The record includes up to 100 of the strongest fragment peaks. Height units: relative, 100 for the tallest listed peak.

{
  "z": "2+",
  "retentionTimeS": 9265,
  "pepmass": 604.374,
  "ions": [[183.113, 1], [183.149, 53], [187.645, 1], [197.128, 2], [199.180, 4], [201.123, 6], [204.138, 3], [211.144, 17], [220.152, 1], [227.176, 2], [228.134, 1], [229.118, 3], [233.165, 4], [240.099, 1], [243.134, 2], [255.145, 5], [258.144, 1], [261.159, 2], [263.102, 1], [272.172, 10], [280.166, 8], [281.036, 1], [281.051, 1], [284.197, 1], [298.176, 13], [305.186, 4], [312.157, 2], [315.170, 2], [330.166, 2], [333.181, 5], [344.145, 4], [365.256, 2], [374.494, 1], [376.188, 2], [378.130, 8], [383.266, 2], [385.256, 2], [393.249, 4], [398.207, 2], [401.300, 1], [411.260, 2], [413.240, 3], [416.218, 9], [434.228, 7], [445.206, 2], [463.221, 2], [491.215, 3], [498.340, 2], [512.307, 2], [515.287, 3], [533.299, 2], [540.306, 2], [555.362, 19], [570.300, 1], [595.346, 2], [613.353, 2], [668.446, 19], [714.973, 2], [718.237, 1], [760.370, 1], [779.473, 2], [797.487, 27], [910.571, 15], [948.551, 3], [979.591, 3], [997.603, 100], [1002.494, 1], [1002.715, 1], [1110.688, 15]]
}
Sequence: PISIELGLIPR [very high]
Monoisotopic mass: 1206.7336 Da
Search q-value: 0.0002
Protein's organism: Chlorobaculum tepidum
Fragment matches: 272.172 y2+, 385.256 y3+, 498.340 y4+, 555.362 y5+, 668.446 y6+, 797.487 y7+, 910.571 y8+, 997.603 y9+, 1110.688 y10+, 211.144 b2+, 298.176 b3+, 411.260 b4+, 540.306 b5+, 255.145 y2-NH3+, 779.473 y7-H2O+, 979.591 y9-H2O+, 280.166 b3-H2O+, 393.249 b4-H2O+, 183.149 a2+, 383.266 a4+, 512.307 a5+, 183.113 IS-H2O internal, 199.180 LI-CO internal, 201.123 IS internal, 227.176 LI internal, 243.134 IE internal, 284.197 LGL internal, 312.157 SIE-H2O internal, 330.166 SIE internal, 413.240 IELG internal

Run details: Species: Chlorobaculum tepidum TLS. Recorded for this sample: material: whole cell lysate; time: 40 hours post incubation. The peptides come from proteins digested with trypsin. Ions fragmented via HCD.